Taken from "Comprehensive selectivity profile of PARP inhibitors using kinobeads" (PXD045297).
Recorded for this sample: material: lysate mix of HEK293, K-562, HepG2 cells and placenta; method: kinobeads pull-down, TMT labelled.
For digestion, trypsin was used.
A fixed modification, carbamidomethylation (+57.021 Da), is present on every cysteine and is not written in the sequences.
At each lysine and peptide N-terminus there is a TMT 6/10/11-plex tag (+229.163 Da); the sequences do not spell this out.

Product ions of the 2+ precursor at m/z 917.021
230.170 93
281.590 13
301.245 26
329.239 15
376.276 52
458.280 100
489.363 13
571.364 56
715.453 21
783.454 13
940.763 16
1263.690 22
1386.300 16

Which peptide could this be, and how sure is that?
VELPDTFSPELK
Reliability: confident, 99%
Runners-up: nothing close

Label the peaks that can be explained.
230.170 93 cleaved tag
281.590 13 ?
301.245 26 a1
329.239 15 b1
376.276 52 y1
458.280 100 b2
489.363 13 y2
571.364 56 b3
715.453 21 y4
783.454 13 b5
940.763 16 ?
1263.690 22 ?
1386.300 16 ?

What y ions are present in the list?
y1, y2 and y4.

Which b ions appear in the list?
b1, b2, b3 and b5.